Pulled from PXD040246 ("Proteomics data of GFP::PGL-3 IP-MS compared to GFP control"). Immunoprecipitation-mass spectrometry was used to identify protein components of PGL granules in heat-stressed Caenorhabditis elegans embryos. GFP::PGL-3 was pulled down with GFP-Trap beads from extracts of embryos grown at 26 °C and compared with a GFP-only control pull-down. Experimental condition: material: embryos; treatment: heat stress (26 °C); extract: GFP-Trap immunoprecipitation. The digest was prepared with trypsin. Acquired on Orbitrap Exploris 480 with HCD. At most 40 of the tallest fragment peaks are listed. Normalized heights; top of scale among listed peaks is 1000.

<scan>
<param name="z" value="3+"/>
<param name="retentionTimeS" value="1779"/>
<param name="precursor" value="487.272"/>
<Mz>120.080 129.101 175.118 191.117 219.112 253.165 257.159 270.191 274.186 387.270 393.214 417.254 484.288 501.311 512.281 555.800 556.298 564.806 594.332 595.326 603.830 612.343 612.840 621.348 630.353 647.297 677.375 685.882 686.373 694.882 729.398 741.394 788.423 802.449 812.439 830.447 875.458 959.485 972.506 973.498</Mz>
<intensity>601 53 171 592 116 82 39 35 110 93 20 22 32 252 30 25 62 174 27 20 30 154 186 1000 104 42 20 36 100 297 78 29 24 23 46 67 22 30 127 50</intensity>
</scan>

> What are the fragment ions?
120.08: F immonium, 175.12: y1, 191.12: a2, 219.11: b2, 257.16: y2-17, 270.19: internal IR, 274.19: y2, 387.27: y3, 484.29: y4-17, 501.31: y4, 555.80: y10-18^2, 556.30: y10-17^2, 564.81: y10^2, 612.34: y5-18, 612.84: y11-17^2, 621.35: y11^2, 630.35: y5, 685.88: y12-18^2, 686.37: y12-17^2, 694.88: y12^2, 729.40: b7, 788.42: y7, 802.45: a8, 812.44: b8-18, 830.45: b8, 875.46: y8, 959.49: b9, 972.51: y9

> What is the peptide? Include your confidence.
AFIRPSGTENIVR
How sure: confident, 99%

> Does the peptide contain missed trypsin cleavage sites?
Missed sites: 0.

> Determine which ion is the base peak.
For m/z 621.348, the assignment is y11^2: the last 11 residues (IRPSGTENIVR), charge 2+.